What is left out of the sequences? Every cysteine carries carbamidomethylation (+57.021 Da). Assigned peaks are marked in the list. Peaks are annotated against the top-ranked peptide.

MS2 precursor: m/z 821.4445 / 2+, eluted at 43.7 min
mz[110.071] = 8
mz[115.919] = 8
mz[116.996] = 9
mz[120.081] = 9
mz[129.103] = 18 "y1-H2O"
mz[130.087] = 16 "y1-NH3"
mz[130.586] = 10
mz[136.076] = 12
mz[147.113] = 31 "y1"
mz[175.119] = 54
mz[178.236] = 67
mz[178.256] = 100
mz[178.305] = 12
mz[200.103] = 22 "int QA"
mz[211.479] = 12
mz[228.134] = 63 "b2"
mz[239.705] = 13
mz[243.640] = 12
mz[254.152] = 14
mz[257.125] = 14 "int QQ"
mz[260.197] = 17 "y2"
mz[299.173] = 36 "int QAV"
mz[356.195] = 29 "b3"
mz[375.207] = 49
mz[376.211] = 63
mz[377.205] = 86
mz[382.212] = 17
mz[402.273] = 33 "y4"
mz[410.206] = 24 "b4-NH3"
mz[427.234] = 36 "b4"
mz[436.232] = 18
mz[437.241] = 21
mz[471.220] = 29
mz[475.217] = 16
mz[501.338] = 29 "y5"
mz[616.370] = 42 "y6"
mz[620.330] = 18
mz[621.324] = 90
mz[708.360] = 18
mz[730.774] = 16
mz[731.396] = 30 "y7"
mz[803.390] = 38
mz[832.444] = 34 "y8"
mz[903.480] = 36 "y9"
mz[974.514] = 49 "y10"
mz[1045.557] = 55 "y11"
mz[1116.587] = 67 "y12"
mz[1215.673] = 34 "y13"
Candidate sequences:
1. VQQAVAAAATDDVAALK [0.99]
PTMs: none
Precursor mass error: +0.7 ppm
Backbone bonds with an ion: 14 of 16
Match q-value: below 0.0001
Precursor neutral mass: 1640.874 Da
Residues the ladder does not order: V1-Q2

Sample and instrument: Derived from Moorella thermoacetica ATCC 39073. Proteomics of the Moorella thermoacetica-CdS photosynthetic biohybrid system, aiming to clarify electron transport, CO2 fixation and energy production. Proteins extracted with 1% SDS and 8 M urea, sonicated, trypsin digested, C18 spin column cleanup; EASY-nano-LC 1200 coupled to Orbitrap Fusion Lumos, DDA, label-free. Sample conditions: strain: ATCC 39073. Peptides were produced with trypsin as the protease. Tandem mass spectra were obtained on Orbitrap Fusion Lumos by means of HCD fragmentation.